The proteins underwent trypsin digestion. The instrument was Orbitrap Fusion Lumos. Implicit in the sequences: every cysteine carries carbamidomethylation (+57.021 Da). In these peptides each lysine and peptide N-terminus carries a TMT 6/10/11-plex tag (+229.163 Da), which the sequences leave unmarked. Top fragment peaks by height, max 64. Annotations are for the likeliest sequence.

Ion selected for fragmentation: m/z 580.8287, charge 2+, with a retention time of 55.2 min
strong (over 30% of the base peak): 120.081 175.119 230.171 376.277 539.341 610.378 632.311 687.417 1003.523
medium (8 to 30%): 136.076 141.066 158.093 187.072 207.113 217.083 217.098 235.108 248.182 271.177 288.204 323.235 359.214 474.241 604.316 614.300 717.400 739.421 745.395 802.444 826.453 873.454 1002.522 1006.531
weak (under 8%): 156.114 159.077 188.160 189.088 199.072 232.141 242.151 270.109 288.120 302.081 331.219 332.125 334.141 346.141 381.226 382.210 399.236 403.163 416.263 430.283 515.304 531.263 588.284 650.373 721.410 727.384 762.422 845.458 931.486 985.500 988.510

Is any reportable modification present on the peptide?
No, none to report.

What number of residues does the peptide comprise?
8 residues.

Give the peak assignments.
{"158.093": "y_1-NH3", "175.119": "y_1", "230.171": "tag ion", "271.177": "y_2-NH3", "288.204": "y_2", "331.219": "a_1", "359.214": "b_1", "399.236": "y_3-NH3", "416.263": "y_3", "474.241": "b_2", "531.263": "b_3", "604.316": "a_4", "614.300": "b_4-H2O", "632.311": "b_4", "687.417": "y_6", "717.400": "a_5", "727.384": "b_5-H2O", "745.395": "b_5", "802.444": "y_7", "845.458": "a_6", "873.454": "b_6"}

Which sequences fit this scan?
EDGTLQLR, probability 0.99